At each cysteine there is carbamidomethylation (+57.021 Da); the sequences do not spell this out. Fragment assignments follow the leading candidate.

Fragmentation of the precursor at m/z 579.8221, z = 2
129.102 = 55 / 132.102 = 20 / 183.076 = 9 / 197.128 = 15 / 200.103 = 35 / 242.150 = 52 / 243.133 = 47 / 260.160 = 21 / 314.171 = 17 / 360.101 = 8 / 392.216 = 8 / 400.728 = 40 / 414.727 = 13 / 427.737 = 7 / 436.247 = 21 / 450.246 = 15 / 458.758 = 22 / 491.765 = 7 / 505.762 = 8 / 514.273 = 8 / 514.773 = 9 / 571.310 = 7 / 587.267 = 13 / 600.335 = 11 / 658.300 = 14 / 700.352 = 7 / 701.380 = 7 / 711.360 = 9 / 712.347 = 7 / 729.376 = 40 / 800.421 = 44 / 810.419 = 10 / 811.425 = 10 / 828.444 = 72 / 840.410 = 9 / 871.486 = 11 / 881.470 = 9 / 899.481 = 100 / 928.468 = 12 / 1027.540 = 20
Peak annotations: 132.10 [y(1)+]; 200.10 [internal AQ]; 242.15 [y(2)-H2O+]; 243.13 [y(2)-NH3+]; 260.16 [y(2)+]; 314.17 [y(3)-NH3+]; 360.10 [internal DDE]; 414.73 [b(7)++]; 450.25 [b(8)++]; 505.76 [b(9)-NH3++]; 514.27 [b(9)++]; 514.77 [b(9)++ iso1]; 571.31 [precursor-NH3++]; 600.34 [b(5)+]; 701.38 [a(6)+]; 711.36 [b(6)-H2O+]; 712.35 [b(6)-NH3+]; 729.38 [b(6)+]; 811.43 [b(7)-NH3+]; 828.44 [b(7)+]; 871.49 [a(8)+]; 881.47 [b(8)-H2O+]; 899.48 [b(8)+]; 1027.54 [b(9)+]
Rank 1: KLKDDEVAQL [near certain]
PTMs: none; Molecular formula: C50H87N13O18; Mass error: +0.4 ppm; Bonds covered: 5 of 9; Protein's organism: Homo sapiens; Neutral mass: 1157.630 Da

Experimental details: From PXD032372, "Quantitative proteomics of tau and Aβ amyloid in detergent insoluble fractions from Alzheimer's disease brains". Material from Homo sapiens was analysed. Sample conditions: material: frontal cortex; clinical group: Alzheimer's disease. The protease here was Lys-N. Mass spectrometer Orbitrap Eclipse, fragmentation HCD.